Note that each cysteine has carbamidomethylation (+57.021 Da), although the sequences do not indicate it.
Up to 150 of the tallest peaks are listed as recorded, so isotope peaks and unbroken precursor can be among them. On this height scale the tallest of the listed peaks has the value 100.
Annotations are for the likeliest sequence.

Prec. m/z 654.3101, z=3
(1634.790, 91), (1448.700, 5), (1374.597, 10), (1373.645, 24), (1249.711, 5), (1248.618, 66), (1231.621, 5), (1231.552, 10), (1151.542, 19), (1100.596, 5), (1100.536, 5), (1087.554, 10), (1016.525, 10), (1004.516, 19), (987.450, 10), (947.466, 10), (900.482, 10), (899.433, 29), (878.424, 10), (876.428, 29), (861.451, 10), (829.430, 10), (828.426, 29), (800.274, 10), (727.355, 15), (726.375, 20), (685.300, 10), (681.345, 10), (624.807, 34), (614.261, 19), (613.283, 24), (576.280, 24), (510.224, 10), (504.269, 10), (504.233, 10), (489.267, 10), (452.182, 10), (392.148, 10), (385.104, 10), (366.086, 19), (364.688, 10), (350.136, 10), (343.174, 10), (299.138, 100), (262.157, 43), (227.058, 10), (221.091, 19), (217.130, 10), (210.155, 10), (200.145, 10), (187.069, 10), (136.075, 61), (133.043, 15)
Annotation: 136.075 is Y immonium, 187.069 is int(GE), 221.091 is int(YG), 299.138 is a2, 576.280 is y10^2, 624.807 is y11^2, 681.345 is y12^2, 876.428 is y7, 899.433 is y16^2, 947.466 is y8, 987.450 is y9-NH3, 1151.542 is y10, 1248.618 is y11, 1448.700 is y13, 1634.790 is y15
Proposed sequence: YYGESLPFGAHSFKDSR, 99%
Error: -1.6 ppm
Intensity explained: 52%
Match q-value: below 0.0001
Neutral mass: 1959.908 Da

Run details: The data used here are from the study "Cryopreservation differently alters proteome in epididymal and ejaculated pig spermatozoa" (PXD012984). Sample organism: Sus scrofa domesticus. The sample: material: spermatozoa. The protease used was trypsin. The spectra were recorded on TripleTOF 5600.